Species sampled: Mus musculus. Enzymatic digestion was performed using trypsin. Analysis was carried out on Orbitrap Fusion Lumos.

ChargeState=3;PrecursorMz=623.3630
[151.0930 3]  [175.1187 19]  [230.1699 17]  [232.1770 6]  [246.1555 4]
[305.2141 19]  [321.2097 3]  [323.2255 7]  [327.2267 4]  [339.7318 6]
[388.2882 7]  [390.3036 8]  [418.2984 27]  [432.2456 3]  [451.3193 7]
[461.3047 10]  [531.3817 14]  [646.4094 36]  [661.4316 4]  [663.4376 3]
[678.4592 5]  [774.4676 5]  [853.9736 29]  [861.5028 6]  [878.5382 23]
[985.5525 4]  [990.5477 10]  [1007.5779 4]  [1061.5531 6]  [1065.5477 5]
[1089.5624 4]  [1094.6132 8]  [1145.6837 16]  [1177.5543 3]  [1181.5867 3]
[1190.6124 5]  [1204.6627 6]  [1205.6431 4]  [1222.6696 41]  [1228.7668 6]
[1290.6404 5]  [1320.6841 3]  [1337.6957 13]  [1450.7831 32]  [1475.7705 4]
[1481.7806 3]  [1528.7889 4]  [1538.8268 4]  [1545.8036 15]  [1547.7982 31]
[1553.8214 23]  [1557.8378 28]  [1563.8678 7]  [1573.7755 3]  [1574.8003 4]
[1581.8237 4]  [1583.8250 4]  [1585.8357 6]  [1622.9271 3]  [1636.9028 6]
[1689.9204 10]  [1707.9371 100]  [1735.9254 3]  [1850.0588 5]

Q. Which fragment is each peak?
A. [(175.1187, "y1"), (246.1555, "y2"), (305.2141, "intact tag"), (339.7318, "y3++"), (390.3036, "a1"), (418.2984, "b1"), (531.3817, "b2"), (646.4094, "b3"), (661.4316, "y3-NH3"), (678.4592, "y3"), (774.4676, "b4"), (861.5028, "b5"), (878.5382, "y5"), (990.5477, "b6"), (1007.5779, "y6"), (1094.6132, "y7"), (1190.6124, "b8"), (1204.6627, "y8-H2O"), (1205.6431, "y8-NH3"), (1222.6696, "y8"), (1337.6957, "y9"), (1450.7831, "y10"), (1622.9271, "b9")]

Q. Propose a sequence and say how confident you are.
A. (+304.21)-ILDQSEAEK(+304.21)AR
P(correct): 99%

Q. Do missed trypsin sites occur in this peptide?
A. Count: 1. Location: after K9.